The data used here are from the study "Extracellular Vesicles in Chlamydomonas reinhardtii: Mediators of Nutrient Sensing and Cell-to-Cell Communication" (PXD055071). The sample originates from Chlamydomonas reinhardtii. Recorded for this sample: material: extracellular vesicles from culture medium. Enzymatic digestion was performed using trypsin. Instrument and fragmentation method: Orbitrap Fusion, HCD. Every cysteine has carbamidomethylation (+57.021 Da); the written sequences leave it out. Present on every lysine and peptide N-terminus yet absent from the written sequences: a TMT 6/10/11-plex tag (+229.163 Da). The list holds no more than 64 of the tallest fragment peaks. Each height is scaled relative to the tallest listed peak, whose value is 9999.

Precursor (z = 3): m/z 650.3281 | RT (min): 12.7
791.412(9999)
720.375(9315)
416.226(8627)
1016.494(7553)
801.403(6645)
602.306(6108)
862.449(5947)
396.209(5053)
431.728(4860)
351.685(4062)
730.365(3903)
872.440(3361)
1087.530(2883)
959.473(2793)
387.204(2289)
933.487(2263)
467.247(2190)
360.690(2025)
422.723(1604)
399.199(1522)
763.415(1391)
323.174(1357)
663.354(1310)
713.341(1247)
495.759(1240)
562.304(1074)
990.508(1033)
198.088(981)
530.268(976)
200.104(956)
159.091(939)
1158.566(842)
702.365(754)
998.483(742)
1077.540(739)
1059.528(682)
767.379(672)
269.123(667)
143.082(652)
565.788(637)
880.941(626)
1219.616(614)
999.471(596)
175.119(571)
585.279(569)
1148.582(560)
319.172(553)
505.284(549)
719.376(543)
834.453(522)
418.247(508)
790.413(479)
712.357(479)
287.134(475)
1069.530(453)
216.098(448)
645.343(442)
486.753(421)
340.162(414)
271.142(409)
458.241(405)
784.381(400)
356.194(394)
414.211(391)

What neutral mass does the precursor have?
Subtract 1.00728 from the m/z and multiply the result by 3: 1947.962 Da.

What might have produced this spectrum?
TSSGTGAAAGSAAQWPSGR - 0.99

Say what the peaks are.
175.119 is y1 +R, 319.172 is y3 +SG, 416.226 is y4 +P, 602.306 is y5 +W, 730.365 is y6 +Q, 801.403 is y7 +A, 872.440 is y8 +A, 959.473 is y9 +S, 1016.494 is y10 +G, 1087.530 is y11 +A, 1158.566 is y12 +A, 418.247 is b2 +TS, 505.284 is b3 +S, 562.304 is b4 +G, 663.354 is b5 +T, 720.375 is b6 +G, 791.412 is b7 +A, 862.449 is b8 +A, 933.487 is b9 +A, 990.508 is b10 +G, 1077.540 is b11 +S, 1148.582 is b12 +A, 1219.616 is b13 +A, 399.199 is y4-NH3, 200.104 is y4-NH3²⁺, 585.279 is y5-NH3, 712.357 is y6-H2O, 713.341 is y6-NH3, 784.381 is y7-NH3, 998.483 is y10-H2O, 999.471 is y10-NH3, 1069.530 is y11-H2O, 645.343 is b5-H2O, 702.365 is b6-H2O, 1059.528 is b11-H2O, 763.415 is a7, 834.453 is a8, 143.082 is int AA, 198.088 is int GTG-H2O, 216.098 is int GTG, 271.142 is int AAQ, 287.134 is int GTGA, 159.091 is imm. W